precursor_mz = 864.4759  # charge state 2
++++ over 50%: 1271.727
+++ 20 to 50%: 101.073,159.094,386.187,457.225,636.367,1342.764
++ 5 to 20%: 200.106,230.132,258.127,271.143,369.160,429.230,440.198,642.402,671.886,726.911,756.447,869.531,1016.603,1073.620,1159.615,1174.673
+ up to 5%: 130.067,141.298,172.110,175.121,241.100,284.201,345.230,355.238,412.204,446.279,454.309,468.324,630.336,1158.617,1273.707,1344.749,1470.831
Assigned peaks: y1 +R (175.121), y3 +GI (345.230), y4 +T (446.279), y6 +PV (642.402), y7 +N (756.447), y8 +L (869.531), y9 +F (1016.603), y10 +G (1073.620), y11 +T (1174.673), y12 +P (1271.727), y12++ (636.367), y13 +A (1342.764), y13++ (671.886), y14 +Q (1470.831), b2 +WA (258.127), b3 +Q (386.187), b4 +A (457.225), y14-H2O++ (726.911), b3-NH3 (369.160), b4-NH3 (440.198), a2 (230.132), a4 (429.230), AQ-CO internal (172.110), AQ internal (200.106), AQA internal (271.143), PTGFLN internal (630.336), imm Q (101.073), imm W (159.094)
Suggested sequence: WAQAPTGFLNPVTGIR (confidence 99%)
Modified residues: none; Calculated monoisotopic mass: 1726.9155 Da; Matched intensity: 89%; Backbone bonds with an ion: 12 of 15; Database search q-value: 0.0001; Order not fixed by the main ion series: W1-A2, P11-V12, G14-I15

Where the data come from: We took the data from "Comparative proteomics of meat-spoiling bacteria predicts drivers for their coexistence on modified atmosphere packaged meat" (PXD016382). Experimental condition: material: bacterial cells; medium: meat simulation medium; time: exponential growth phase. Peptides were generated by digestion with trypsin. Spectra from Q Exactive HF-X, fragmentation method HCD.